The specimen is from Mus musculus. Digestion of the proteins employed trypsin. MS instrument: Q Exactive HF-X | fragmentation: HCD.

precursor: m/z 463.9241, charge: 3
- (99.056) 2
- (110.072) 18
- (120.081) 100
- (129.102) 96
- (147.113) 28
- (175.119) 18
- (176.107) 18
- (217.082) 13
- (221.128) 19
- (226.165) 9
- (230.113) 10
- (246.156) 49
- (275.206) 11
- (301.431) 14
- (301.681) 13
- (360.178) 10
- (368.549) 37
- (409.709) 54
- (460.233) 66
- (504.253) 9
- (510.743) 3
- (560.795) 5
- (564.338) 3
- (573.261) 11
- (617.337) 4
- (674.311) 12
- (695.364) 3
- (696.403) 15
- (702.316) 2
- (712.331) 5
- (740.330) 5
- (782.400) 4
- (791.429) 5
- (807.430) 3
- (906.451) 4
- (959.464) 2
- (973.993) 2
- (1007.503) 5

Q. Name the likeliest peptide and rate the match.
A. GVLLTDGSEKDKK, 99%

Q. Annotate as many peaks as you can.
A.
a2	129.102
y1	147.113
y2	275.206
y9++	504.253
y9	1007.503
y10++	560.795
y7	791.429
y8	906.451
y11++	617.337

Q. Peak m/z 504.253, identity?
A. Peak m/z 504.253 -> y9++: the last 9 residues (TDGSEKDKK), charge 2+.

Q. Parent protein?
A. SWI/SNF-related matrix-associated actin-dependent regulator of chromatin subfamily A member 4 (Smarca4, Q3TKT4), residues 1015 to 1027.

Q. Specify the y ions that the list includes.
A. y1, y2, y7, y8, y9, y10 and y11.

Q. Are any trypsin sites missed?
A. Yes: after K10 and K12 (2 in all).